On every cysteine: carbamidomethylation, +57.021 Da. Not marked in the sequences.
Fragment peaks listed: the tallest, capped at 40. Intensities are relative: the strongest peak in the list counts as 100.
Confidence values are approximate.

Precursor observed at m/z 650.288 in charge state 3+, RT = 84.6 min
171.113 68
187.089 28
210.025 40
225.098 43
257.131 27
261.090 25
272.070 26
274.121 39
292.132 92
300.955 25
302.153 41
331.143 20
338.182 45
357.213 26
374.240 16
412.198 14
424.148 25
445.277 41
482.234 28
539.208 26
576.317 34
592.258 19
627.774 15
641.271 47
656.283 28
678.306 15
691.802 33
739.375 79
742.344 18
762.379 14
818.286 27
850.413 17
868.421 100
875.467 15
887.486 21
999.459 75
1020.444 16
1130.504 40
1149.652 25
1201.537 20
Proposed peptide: SHKEPYYDYAGAFQCL
Confidence: 99%
Theoretical neutral mass: 1947.8461 Da
Cleavages seen: 9 of 15
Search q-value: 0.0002
Stretches of unproven order: S1-H2, K3-E4, P5-Y6, Y7-D8, F13-Q14, C15-L16
Assigned peaks: b2+ = 225.10, y2-H2O+ = 274.12, y2+ = 292.13, b4+ = 482.23, b9++ = 592.26, b10++ = 627.77, b11++ = 656.28, b12++ = 691.80, b6+ = 742.34, b8+ = 1020.44

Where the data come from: Species of origin: Salmo salar. Plasma diluted to 40 µg protein, in-solution trypsin digestion, ZipTip C18 cleanup; nanoLC on 50 cm Acclaim PepMap C18 coupled to Q Exactive, DDA top-10 HCD, label-free MS1 quantification with MaxQuant. Sample conditions: material: blood plasma. Protease used: trypsin. Acquisition was done on Q Exactive.